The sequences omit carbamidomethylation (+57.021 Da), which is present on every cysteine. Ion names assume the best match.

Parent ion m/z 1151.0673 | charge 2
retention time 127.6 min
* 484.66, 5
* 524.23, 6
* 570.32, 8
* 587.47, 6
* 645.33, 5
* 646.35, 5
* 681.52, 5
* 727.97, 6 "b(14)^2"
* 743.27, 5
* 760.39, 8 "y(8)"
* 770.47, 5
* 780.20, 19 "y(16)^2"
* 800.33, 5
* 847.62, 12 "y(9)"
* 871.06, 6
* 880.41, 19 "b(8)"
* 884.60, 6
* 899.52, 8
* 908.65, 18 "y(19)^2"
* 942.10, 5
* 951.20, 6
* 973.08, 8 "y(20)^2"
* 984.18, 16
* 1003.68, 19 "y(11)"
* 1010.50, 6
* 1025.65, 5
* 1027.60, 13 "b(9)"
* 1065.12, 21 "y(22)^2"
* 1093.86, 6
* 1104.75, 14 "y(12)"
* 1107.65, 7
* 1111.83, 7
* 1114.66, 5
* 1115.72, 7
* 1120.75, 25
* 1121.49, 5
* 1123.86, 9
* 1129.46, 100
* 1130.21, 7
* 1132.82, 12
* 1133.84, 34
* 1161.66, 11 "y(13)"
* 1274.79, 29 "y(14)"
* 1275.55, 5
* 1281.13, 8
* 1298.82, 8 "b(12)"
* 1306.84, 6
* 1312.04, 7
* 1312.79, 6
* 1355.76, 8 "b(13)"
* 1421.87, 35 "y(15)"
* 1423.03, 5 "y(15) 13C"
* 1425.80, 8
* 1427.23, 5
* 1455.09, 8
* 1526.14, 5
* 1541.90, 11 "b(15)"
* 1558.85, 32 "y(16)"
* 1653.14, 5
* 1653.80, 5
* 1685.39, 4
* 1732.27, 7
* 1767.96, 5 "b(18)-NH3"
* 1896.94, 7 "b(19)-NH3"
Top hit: (carb)-ELAESGIHFIGTGVSGGEEGALK
Estimated probability: 90%
Modified residues: carbamylation on the N-terminus | Mass error: -3.7 ppm | Bonds covered: 12 of 22 | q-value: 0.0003 | Protein match: 6-phosphogluconate dehydrogenase, NADP(+)-dependent, decarboxylating (gndA, P80859) | Position in protein: 114-136 | Neutral mass: 2300.120 Da | Order taken from the database: L2-A3, S5-I7, G16-K23

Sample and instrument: Taxon: Bacillus subtilis subsp. subtilis str. 168. Proteins were subjected to digestion with trypsin. Note that fragmentation was by CID. Low-resolution MS/MS; allow 0.5 m/z on fragment masses.